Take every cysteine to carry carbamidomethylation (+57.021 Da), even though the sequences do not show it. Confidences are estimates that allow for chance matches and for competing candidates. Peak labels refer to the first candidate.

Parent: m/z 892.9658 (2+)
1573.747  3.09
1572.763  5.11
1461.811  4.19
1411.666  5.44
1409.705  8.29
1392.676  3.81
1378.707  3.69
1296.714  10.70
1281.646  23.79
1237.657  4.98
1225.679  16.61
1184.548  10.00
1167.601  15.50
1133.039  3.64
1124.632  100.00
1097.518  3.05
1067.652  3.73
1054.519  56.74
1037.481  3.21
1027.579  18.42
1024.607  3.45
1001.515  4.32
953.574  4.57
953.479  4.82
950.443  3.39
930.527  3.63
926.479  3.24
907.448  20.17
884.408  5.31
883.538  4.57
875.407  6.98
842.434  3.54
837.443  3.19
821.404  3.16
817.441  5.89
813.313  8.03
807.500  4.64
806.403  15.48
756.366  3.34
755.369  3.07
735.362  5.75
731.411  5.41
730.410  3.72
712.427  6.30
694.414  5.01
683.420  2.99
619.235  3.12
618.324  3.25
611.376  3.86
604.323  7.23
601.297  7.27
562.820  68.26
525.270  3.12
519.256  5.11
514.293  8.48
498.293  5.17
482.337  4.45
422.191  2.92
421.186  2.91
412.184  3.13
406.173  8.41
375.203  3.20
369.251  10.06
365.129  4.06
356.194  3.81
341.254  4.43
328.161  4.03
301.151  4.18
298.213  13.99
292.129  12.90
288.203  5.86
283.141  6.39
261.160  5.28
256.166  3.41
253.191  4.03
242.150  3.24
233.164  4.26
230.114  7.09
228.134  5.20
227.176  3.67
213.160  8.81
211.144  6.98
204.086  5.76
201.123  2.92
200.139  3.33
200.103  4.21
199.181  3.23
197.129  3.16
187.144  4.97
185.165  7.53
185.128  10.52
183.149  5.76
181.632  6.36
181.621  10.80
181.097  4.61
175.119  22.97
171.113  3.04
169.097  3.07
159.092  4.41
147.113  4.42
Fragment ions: {"y9": 1054.519, "y11": 1281.646, "y1": 175.119, "y8": 907.448, "y10": 1167.601, "y7": 806.403, "b2": 213.160, "int(YQN)": 406.173, "y12": 1409.705, "a2": 185.165, "b5-NH3": 601.297, "y5": 604.323, "y6": 735.362, "b6": 731.411, "y13": 1572.763, "int(YQNI)": 519.256, "y12-NH3": 1392.676, "int(QNI)": 356.194, "b5": 618.324, "int(NIF)": 375.203}
Proposed peptides: {"LVYQNIFTAMQAMVR": "99%"}
PTMs: none; Chemical formula: C80H129N21O21S2; Cleavages seen: 10 of 14; Measured neutral mass: 1783.917 Da

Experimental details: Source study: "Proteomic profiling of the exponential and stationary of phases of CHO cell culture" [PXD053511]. The analysed material came from Cricetulus griseus. A non-antibody-producing CHO-K1GS cell line was grown in shake flasks to compare the proteome of exponential and stationary growth phases. Cells were harvested at 96 h (exponential, n = 4 flasks) and at 168 h (stationary, n = 4 flasks) after seeding. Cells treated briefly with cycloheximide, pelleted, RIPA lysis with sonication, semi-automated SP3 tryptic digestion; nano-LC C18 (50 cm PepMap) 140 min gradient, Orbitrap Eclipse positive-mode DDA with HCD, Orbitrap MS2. Proteins were cut into peptides with trypsin. Instrument = Orbitrap Eclipse; fragmentation = HCD.